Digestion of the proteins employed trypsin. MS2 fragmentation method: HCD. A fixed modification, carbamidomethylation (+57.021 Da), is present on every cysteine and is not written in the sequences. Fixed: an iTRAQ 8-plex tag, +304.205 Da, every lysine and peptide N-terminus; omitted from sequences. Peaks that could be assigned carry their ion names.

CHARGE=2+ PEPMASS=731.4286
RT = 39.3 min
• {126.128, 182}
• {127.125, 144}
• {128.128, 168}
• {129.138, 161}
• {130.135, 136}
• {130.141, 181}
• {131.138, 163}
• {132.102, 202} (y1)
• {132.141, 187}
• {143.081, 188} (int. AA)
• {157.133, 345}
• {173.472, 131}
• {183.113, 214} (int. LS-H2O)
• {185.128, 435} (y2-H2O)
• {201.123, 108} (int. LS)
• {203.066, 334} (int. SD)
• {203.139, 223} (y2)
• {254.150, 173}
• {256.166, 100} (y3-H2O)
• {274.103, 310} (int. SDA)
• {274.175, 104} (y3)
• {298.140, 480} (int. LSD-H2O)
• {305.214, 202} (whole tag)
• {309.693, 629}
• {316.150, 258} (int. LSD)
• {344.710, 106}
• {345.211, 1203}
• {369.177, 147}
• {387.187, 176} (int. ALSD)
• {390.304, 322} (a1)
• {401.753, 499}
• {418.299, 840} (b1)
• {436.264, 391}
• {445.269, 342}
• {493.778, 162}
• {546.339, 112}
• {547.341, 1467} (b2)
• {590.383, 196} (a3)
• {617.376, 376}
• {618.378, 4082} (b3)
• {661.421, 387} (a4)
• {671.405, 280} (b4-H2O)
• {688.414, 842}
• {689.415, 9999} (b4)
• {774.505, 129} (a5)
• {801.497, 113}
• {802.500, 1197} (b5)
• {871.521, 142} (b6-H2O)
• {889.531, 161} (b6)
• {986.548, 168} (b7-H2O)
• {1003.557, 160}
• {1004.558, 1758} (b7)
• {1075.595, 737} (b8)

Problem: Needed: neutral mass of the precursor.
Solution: A neutral mass of 1460.843 Da follows from (m/z − 1.00728) × 2.

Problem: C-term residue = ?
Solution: Leucine or isoleucine, symbol L/I.

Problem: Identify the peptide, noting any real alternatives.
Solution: IEAALSDALAAL
Estimated probability: 0.99
Other contenders: nothing close

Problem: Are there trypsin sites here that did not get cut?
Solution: Missed sites: 0.